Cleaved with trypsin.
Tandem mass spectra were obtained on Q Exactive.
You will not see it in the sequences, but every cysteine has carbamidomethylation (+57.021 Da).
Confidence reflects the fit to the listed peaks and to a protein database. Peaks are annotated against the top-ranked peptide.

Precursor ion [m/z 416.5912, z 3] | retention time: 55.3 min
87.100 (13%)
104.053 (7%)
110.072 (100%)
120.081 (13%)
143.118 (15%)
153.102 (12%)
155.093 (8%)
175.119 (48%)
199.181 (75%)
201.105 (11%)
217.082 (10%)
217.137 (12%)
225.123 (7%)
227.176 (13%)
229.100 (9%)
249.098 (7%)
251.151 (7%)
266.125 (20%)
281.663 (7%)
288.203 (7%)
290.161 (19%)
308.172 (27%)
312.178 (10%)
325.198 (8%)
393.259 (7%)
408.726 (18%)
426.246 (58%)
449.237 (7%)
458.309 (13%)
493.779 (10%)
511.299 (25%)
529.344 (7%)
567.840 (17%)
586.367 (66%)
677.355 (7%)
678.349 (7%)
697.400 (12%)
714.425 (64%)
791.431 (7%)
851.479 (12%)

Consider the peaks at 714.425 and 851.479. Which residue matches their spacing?
Gap: 137.054 | Match: histidine (H) | Residue mass: 137.059

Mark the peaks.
{"y1 +R": 175.119, "y2 +L": 288.203, "y4 +GL": 458.309, "y5 +A": 529.344, "y6 +G": 586.367, "y7 +Q": 714.425, "y8 +H": 851.479, "y8^2": 426.246, "y10^2 +GL": 511.299, "y11^2 +L": 567.840, "b2 +LL": 227.176, "y7-NH3": 697.400, "a2": 199.181, "internal-LH": 251.151, "internal-HQ": 266.125, "internal-GLH": 308.172, "H immonium": 110.072}

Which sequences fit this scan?
LLGLHQGAGLLR
Confidence in the match: 0.99

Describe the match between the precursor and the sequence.
The error is +0.6 ppm, given a calculated m/z of 416.5909.

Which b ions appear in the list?
b2.